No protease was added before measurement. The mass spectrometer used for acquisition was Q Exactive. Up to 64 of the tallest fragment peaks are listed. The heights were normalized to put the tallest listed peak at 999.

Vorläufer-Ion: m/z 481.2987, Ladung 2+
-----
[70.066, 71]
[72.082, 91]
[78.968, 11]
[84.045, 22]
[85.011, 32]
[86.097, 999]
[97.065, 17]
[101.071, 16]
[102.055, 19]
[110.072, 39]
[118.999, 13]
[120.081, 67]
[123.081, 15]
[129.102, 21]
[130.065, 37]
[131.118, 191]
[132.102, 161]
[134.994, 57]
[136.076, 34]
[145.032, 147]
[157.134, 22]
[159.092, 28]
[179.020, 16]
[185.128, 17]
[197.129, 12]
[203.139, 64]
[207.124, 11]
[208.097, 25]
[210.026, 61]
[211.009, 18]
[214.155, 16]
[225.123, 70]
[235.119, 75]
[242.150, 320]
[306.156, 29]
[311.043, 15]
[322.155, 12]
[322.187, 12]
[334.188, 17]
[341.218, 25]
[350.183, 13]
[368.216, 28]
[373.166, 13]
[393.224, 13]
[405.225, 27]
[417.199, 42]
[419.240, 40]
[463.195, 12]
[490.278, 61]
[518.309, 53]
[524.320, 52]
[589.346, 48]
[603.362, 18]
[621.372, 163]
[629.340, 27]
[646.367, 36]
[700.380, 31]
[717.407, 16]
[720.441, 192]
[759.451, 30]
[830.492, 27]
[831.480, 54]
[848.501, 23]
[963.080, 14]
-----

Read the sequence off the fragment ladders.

The precursor's neutral mass is 960.583 Da, given m/z 481.2987 and charge 2+.

y ladder as read from the C-terminus, with water plus a proton (19.018) as the base:
y1 132.102: +113.084 = L/I
y2 203.139: +71.037 = A
y ion 524.320: +321.181 = a stretch of undetermined residues
y ion 621.372: +97.052 = P
y ion 720.441: +99.069 = V
y ion 848.501: +128.060 = Q
What is left from the last y ion to MH+: 113.09 = L/I

Take a proton (1.007) as the start and read the b series from the N-terminus:
b2 242.150: +241.143 = a gap that may be L/I + Q (this step gives no order)
b3 341.218: +99.068 = V
b ion 646.367: +305.149 = a stretch of undetermined residues
b ion 759.451: +113.084 = L/I
b ion 830.492: +71.041 = A
How far from the last b ion to MH+ minus water? 113.09 = L/I

From b 646.367, y 524.320 and the neutral mass: 208.09 = a gap that may be A + H (this step gives no order)

From these steps alone: LQVP<gap 208.09>LAL. I and L are not distinguished.

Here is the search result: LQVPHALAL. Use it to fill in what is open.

208.09: HA, 208.096 by calculation
Its calculated mass is 960.576 Da, and the precursor gives 960.583.

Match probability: 0.99
Explained peaks: 70.066: Imm-P | 72.082: Imm-V | 84.045: Imm-Q-NH3 | 86.097: Imm-L/I | 101.071: Imm-Q | 110.072: Imm-H | 132.102: y1 | 185.128: y2-H2O | 197.129: int(VP) | 203.139: y2 | 207.124: int(PH-CO) | 214.155: a2 | 225.123: b2-NH3 | 235.119: int(PH) | 242.150: b2 | 306.156: int(PHA) | 322.187: int(HAL) | 334.188: int(VPH) | 341.218: b3 | 393.224: int(HALA) | 405.225: int(VPHA) | 419.240: int(PHAL) | 490.278: int(PHALA) | 524.320: y5 | 621.372: y6 | 629.340: b6-NH3 | 646.367: b6 | 720.441: y7 | 759.451: b7 | 830.492: b8 | 831.480: y8-NH3 | 848.501: y8